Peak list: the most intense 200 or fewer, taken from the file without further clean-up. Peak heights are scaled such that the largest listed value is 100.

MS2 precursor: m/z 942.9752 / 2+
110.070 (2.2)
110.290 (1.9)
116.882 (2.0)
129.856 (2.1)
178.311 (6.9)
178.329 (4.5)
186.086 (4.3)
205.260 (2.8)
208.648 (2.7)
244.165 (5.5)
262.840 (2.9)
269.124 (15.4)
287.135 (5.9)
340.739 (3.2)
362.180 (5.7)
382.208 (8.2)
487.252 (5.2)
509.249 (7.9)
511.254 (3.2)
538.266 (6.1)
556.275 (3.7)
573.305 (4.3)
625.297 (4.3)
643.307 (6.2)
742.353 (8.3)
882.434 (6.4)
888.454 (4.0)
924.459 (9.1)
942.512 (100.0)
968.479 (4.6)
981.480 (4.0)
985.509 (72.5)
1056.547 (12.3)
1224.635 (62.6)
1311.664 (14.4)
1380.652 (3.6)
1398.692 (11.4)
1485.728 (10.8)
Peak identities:
  985.51 y(10)
  1224.64 y(13)
  269.12 b(3)-H2O
  1311.66 y(14)
  1056.55 y(11)
  1398.69 y(15)
  1485.73 y(16)
  382.21 b(4)-H2O
  882.43 b(10)-H2O
  643.31 b(7)-H2O
  287.14 b(3)
  244.17 y(2)
  487.25 b(5)
  968.48 y(10)-NH3
  573.31 y(6)
  186.09 b(2)
  888.45 y(9)
  556.28 b(6)-H2O
Plausible peptides: {"NATLSSSPAAPPAFSNGAPK": "99%"}
Mods: none
Calculated mass: 1883.9377 Da
Intensity explained: 58%
Bonds covered: 11 of 19
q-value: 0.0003
Neutral mass: 1883.936 Da
Order not shown by the fragments: N1-A2, P8-A9, P12-F14, S15-A18, P19-K20

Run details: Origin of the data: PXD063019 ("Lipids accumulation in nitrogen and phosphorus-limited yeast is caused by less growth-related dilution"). Species listed for the study: Yarrowia lipolytica and Rhodotorula toruloides. Conditions of this sample: strain: IFO0880; material: cells; method: label-free data-dependent acquisition, Orbitrap Fusion Lumos. Digested with trypsin. Fragmented by HCD.